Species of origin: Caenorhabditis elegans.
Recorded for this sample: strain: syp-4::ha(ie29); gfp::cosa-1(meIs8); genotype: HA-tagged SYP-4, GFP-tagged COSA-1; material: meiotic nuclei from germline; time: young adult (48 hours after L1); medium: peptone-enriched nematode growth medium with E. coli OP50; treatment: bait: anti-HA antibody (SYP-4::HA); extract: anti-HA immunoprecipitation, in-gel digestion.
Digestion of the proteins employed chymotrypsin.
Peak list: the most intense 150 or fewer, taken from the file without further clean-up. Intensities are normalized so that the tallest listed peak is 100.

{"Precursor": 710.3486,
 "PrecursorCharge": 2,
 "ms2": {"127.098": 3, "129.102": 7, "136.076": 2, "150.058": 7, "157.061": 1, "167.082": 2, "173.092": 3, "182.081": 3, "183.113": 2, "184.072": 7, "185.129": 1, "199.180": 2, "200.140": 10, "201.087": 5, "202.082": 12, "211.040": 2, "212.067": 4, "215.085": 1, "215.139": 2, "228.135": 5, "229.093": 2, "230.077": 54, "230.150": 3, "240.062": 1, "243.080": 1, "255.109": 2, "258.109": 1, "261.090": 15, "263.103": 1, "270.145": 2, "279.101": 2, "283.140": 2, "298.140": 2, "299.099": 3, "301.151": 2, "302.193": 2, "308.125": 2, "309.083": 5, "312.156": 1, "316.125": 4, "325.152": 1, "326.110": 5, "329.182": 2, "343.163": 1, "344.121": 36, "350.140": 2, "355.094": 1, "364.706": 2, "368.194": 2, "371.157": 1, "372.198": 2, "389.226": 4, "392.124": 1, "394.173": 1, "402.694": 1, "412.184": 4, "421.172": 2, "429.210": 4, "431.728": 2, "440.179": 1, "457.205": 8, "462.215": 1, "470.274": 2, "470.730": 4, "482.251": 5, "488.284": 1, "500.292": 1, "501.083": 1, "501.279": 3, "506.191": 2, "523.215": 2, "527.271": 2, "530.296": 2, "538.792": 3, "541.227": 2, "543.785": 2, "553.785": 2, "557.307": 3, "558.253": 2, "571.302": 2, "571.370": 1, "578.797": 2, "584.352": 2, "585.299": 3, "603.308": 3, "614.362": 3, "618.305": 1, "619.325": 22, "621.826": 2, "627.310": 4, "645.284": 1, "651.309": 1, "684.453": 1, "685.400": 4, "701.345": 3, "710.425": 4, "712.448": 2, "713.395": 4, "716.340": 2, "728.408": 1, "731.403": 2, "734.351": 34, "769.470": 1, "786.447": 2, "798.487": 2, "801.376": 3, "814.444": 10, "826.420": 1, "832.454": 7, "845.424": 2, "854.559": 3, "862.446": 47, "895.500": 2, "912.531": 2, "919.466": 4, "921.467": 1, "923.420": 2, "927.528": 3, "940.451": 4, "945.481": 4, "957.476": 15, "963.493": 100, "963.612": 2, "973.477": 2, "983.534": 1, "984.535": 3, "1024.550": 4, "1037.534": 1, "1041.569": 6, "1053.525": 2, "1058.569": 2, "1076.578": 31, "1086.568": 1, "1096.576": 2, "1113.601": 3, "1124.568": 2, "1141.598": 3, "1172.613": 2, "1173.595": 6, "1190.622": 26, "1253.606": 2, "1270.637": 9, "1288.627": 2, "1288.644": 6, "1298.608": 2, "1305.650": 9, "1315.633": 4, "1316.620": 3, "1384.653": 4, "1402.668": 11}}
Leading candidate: NDNLTKDRIAEM
How sure: very high
PTMs: none
Formula: C57H98N18O22S
Monoisotopic mass: 1418.6824 Da
Bond coverage: 11 of 11
From protein: Cell division cycle protein 73 (cdc-73, Q9N5U5)
Residues: 168-179
Organism: Caenorhabditis elegans
Peptide ends: one end was not made by the enzyme
Stretches of unproven order: none
Identified fragments: y1 (150.058) | internal AE-CO (173.092) | internal IA (185.129) | internal NL-CO (200.140) | internal AE (201.087) | a2 (202.082) | b2-H2O (212.067) | internal LT (215.139) | internal NL (228.135) | b2 (230.077) | internal TK (230.150) | y2-H2O (261.090) | y2 (279.101) | a3 (316.125) | b3-H2O (326.110) | internal NLT (329.182) | internal DNL (343.163) | b3 (344.121) | y3 (350.140) | a4 (429.210) | y7++ (431.728) | b4-NH3 (440.179) | b4 (457.205) | internal RIAE (470.274) | b8-NH3++ (470.730) | y8++ (482.251) | internal TKDR (501.279) | b9-NH3++ (527.271) | y9++ (538.792) | b5-NH3 (541.227) | b5 (558.253) | b10++ (571.302) | y5 (619.325) | b11-NH3++ (627.310) | prec-H2O++ (701.345) | y6-H2O (716.340) | y6 (734.351) | b7 (801.376) | y7-NH3 (845.424) | y7 (862.446) | b8-NH3 (940.451) | y8-H2O (945.481) | b8 (957.476) | y8 (963.493) | b9-NH3 (1053.525) | y9-H2O (1058.569) | y9 (1076.578) | a10 (1113.601) | b10-NH3 (1124.568) | b10 (1141.598) | y10-H2O (1172.613) | y10-NH3 (1173.595) | y10 (1190.622) | b11-NH3 (1253.606) | b11 (1270.637) | y11-NH3 (1288.627) | y11 (1305.650)